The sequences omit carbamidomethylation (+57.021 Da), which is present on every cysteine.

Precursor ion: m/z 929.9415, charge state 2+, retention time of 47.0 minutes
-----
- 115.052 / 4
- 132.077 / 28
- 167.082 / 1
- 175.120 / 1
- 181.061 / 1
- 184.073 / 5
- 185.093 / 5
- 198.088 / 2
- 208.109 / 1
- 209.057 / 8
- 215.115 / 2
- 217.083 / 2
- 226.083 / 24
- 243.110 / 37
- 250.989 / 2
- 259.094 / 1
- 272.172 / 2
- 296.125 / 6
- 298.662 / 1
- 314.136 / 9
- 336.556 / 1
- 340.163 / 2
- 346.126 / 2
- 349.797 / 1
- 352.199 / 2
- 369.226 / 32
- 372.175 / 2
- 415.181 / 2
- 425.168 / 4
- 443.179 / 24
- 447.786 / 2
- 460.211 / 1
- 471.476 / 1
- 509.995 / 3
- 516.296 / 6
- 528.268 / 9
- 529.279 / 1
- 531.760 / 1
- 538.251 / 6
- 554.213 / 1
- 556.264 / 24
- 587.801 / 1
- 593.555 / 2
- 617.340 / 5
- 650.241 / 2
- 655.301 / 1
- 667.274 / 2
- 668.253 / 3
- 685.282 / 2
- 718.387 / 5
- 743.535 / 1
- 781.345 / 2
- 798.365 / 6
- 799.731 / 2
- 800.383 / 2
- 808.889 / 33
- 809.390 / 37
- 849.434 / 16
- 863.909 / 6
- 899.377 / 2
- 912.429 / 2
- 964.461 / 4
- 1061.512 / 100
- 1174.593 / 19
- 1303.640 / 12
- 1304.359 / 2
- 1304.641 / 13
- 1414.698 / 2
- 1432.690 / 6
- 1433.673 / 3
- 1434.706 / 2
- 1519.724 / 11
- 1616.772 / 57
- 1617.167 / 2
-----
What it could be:
- NQPSEELPDMTTFPPR: 99%
Monoisotopic mass: 1857.8567 Da; Precursor mass error: +6.3 ppm; Observed mass: 1857.868 Da; Residues the ladder does not order: N1-Q2
Ion assignments: 167.08 -> internal-PS-H2O | 175.12 -> y1 | 185.09 -> internal-PS | 215.12 -> a2 | 217.08 -> internal-SE | 226.08 -> b2-NH3 | 243.11 -> b2 | 259.09 -> internal-EE | 272.17 -> y2 | 296.13 -> internal-PSE-H2O | 314.14 -> internal-PSE | 340.16 -> b3 | 346.13 -> internal-SEE | 352.20 -> y3-NH3 | 369.23 -> y3 | 443.18 -> internal-PSEE | 516.30 -> y4 | 556.26 -> internal-PSEEL | 587.80 -> y10++ | 617.34 -> y5 | 667.27 -> b6-H2O | 668.25 -> b6-NH3 | 685.28 -> b6 | 718.39 -> y6 | 781.35 -> b7-NH3 | 798.37 -> b7 | 800.38 -> y14-NH3++ | 808.89 -> y14++ | 809.39 -> y14++ iso1 | 849.43 -> y7 | 863.91 -> y15-H2O++ | 964.46 -> y8 | 1061.51 -> y9 | 1174.59 -> y10 | 1303.64 -> y11 | 1304.64 -> y11 iso1 | 1432.69 -> y12 | 1519.72 -> y13 | 1616.77 -> y14

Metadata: Organism of origin: Homo sapiens. Peptides were generated by digestion with trypsin. Ion dissociation was performed by HCD.